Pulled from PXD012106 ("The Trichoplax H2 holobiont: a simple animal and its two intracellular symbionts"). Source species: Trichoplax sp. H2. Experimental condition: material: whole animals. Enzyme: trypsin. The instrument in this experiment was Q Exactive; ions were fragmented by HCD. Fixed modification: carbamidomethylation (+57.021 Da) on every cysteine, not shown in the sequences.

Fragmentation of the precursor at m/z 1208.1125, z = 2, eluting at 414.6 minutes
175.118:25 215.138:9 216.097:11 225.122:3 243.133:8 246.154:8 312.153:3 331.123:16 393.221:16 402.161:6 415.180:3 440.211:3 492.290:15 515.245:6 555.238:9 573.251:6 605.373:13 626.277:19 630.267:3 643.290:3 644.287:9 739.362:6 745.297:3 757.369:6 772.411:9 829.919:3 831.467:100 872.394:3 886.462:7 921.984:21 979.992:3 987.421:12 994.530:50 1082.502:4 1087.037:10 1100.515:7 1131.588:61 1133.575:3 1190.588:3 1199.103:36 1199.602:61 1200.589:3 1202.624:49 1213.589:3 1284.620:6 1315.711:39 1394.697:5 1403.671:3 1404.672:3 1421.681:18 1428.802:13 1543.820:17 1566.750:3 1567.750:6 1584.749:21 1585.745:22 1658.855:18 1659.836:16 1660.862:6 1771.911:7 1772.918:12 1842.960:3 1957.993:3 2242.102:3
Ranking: {"EISQDALDDILAHYPEIVFAR": "near certain, 99%"}
PTMs: none
Intensity explained: 94%
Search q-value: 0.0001
Protein match: Sodium/potassium-transporting ATPase subunit alpha (TRIADDRAFT_63163, B3RIH3)
Measured neutral mass: 2414.210 Da
Residues the ladder does not order: E1-I2, S3-Q4, P15-E16
Ion assignments: 175.118: y1+, 215.138: a2+, 216.097: int(SQ), 225.122: b2-H2O+, 243.133: b2+, 246.154: y2+, 312.153: b3-H2O+, 331.123: int(SQD), 393.221: y3+, 402.161: int(SQDA), 415.180: int(DALD), 440.211: b4-H2O+, 492.290: y4+, 555.238: b5-H2O+, 573.251: b5+, 605.373: y5+, 626.277: b6-H2O+, 644.287: b6+, 739.362: b7-H2O+, 757.369: b7+, 772.411: y13++, 829.919: y14++, 831.467: y7+, 872.394: b8+, 886.462: y15++, 921.984: y16++, 987.421: b9+, 994.530: y8+, 1082.502: b10-H2O+, 1087.037: y19++, 1100.515: b10+, 1131.588: y9+, 1199.103: p-H2O++, 1199.602: p-NH3++, 1202.624: y10+, 1213.589: b11+, 1284.620: b12+, 1315.711: y11+, 1403.671: b13-H2O+, 1404.672: b13-NH3+, 1421.681: b13+, 1428.802: y12+, 1543.820: y13+, 1566.750: b14-H2O+, 1567.750: b14-H2O+ M+1, 1584.749: b14+, 1585.745: b14+ M+1, 1658.855: y14+, 1771.911: y15+, 1772.918: y15+ M+1, 1842.960: y16+, 1957.993: y17+